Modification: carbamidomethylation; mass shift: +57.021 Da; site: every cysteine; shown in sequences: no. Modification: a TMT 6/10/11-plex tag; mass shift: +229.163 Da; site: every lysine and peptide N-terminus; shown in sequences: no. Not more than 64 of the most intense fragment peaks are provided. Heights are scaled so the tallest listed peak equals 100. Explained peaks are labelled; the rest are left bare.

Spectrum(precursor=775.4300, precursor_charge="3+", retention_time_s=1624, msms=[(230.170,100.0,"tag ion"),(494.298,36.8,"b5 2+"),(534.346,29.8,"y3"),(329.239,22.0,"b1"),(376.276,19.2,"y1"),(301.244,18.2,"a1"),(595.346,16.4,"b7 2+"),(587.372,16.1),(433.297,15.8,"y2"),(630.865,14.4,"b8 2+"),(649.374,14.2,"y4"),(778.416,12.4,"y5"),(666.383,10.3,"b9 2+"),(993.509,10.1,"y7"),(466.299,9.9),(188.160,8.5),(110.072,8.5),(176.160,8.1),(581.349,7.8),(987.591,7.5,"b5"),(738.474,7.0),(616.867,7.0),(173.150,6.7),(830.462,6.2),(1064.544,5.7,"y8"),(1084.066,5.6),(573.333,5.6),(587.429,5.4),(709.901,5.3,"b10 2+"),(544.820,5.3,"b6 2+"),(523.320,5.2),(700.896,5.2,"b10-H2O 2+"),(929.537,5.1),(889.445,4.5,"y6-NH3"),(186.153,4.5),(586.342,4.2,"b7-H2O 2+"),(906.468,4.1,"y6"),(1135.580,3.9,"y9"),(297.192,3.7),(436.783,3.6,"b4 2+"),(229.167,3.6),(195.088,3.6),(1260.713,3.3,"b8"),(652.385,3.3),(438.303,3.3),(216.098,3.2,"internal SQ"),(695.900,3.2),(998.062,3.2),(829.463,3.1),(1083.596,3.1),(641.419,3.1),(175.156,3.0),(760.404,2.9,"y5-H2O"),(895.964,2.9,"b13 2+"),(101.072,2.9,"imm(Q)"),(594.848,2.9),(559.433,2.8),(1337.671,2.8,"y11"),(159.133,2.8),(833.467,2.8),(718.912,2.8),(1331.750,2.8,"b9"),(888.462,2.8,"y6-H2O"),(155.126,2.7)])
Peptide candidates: {"VGKEDTTAASQEDTGK": "99%"}
Calculated mass: 2323.2476 Da | Precursor mass error: +8.9 ppm | Bonds covered: 13 of 15 | From protein: Smoothelin-like protein 1 (Smtnl1, Q99LM3) | Species: Mus musculus | Neutral mass: 2323.268 Da | Order taken from the database: G2-E4

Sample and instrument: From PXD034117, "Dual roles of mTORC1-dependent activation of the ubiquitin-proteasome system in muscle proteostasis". Source organism: Mus musculus. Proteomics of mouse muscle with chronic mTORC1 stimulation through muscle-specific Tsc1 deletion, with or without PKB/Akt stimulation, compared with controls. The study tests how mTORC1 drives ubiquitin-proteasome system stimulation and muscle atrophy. Experimental condition: material: skeletal muscle. The protein sample was treated with trypsin for digestion. Source instrument: Q Exactive HF.